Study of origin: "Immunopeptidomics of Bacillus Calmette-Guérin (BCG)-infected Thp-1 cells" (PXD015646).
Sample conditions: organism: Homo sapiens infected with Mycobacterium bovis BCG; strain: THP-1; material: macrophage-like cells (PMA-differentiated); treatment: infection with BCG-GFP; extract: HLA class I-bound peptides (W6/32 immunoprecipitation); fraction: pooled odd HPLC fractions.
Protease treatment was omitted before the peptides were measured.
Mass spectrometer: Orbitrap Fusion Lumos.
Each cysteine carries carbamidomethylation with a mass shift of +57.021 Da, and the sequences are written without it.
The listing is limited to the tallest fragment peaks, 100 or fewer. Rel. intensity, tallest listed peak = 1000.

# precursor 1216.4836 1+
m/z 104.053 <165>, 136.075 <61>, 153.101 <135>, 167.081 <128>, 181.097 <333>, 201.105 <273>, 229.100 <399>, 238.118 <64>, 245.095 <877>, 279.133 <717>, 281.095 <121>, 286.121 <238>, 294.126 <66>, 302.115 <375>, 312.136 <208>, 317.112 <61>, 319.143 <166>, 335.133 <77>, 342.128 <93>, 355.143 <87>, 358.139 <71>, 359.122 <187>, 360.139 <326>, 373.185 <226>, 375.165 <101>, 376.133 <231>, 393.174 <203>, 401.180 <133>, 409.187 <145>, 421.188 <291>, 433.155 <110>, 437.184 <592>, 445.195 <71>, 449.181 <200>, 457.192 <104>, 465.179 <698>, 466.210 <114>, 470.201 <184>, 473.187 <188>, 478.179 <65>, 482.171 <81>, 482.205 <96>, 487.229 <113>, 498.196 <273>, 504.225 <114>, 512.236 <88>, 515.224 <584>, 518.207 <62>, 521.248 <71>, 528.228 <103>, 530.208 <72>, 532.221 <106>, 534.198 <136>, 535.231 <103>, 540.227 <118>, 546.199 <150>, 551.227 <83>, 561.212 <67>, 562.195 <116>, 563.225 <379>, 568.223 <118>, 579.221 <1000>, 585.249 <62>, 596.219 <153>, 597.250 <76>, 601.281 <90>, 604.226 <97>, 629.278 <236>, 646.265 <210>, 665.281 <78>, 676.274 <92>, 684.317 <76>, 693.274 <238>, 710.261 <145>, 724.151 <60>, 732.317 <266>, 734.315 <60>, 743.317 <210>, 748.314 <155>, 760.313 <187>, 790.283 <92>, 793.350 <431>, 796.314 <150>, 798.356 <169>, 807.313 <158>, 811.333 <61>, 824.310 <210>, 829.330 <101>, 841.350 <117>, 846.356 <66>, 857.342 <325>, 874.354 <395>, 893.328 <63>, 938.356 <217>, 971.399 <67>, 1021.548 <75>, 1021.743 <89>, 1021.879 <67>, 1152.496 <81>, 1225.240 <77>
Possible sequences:
- MPMPM(ox)GYNPY [very likely]
- MPM(ox)PMGYNPY [long shot]
The fragments leave the site open.
Mods: oxidation on M5
Theoretical neutral mass: 1215.4763 Da
Precursor mass error: +0.0 ppm
Matched intensity: 25%
Bonds covered: 6 of 9
Residues whose order the peaks leave open: M1-P2, G6-Y7, P9-Y10
Matched peaks, assuming the first:
279.133,y(2)
393.174,y(3)
857.342,y(7)
229.100,b(2)
360.139,b(3)
457.192,b(4)
604.226,b(5)
824.310,b(7)
938.356,b(8)
375.165,y(3)-H2O
793.350,y(7)-CH4SO
540.227,b(5)-CH4SO
597.250,b(6)-CH4SO
760.313,b(7)-CH4SO
874.354,b(8)-CH4SO
201.105,a(2)
796.314,a(7)
104.053,immonium M
136.075,immonium Y